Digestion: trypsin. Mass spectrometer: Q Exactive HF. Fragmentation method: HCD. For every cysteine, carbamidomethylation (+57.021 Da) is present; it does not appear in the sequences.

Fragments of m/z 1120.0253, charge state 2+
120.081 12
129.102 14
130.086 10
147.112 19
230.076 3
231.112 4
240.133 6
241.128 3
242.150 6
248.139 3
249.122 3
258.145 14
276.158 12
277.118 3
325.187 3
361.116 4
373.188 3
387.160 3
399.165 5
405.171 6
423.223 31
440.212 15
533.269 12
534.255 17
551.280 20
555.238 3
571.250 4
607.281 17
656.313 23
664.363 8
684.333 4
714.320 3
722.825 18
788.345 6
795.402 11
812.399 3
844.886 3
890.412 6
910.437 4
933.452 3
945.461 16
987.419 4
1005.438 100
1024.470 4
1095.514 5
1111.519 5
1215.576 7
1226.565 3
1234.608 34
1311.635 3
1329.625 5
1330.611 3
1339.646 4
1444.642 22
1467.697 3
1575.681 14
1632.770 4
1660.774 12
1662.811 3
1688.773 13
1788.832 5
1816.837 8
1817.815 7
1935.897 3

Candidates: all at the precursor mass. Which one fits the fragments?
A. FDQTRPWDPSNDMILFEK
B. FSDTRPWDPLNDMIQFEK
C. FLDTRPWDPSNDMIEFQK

B.

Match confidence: secure
Peaks accounted for:
ion	m/z
y1	147.112
y2	276.158
y3	423.223
y4	551.280
y5	664.363
y6	795.402
y7	910.437
y8	1024.470
y10	1234.608
y13	1632.770
y15 2+	945.461
b5	607.281
b7	890.412
b8	1005.438
b10	1215.576
b11	1329.625
b12	1444.642
b12 2+	722.825
b13	1575.681
b13 2+	788.345
b14	1688.773
b14 2+	844.886
b15	1816.837
y1-H2O	129.102
y1-NH3	130.086
y2-H2O	258.145
y4-H2O	533.269
y4-NH3	534.255
b8-H2O	987.419
b11-H2O 2+	656.313
a14	1660.774
a15	1788.832
precursor-NH3 2+	1111.519
int. ND	230.076
int. IQ	242.150
int. FE-CO	249.122
int. FE	277.118
int. PLN	325.187
int. NDM	361.116
int. MIQ	373.188
int. PWD	399.165
int. DPLN	440.212
int. PLNDM	571.250
int. PLNDMI	684.333
Imm-F	120.081